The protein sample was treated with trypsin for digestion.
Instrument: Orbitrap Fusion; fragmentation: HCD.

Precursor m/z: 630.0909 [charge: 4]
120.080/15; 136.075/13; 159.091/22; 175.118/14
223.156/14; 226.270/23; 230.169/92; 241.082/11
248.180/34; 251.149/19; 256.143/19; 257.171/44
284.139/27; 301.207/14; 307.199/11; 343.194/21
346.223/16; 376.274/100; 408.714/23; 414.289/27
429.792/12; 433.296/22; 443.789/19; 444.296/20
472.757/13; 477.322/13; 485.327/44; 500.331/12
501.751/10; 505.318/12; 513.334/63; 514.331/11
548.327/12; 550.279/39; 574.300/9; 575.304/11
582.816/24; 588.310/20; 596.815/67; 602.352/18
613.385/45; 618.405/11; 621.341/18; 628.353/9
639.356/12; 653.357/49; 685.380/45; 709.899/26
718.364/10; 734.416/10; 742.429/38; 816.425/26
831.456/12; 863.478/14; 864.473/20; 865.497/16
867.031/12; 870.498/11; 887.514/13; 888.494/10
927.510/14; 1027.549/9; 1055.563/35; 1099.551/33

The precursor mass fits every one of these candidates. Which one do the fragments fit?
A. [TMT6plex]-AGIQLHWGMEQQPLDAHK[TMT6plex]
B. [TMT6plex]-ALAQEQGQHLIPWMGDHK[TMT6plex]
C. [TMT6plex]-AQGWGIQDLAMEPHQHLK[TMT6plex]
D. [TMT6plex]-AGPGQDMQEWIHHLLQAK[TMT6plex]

Pick B, [TMT6plex]-ALAQEQGQHLIPWMGDHK[TMT6plex]. Looking at matched b and y ions, we get 4 for A, 21 for B, 2 for C and 2 for D.

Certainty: very strong, 99%
Fragment matches:
ion	m/z
immonium W	159.09
int. HL-28	223.16
cleaved tag	230.17
int. HL	251.15
int. PW-28	256.14
y2^2+	257.17
int. PW	284.14
b1	301.21
y4^2+	343.19
y1	376.27
y5^2+	408.71
b2	414.29
b3	485.33
y6^2+	501.75
y2	513.33
y7^2+	550.28
b9^2+	596.82
b4	613.39
y3	628.35
b10^2+	653.36
y4	685.38
b11^2+	709.90
b5	742.43
y5	816.43
b7	927.51
b8	1055.56
y7	1099.55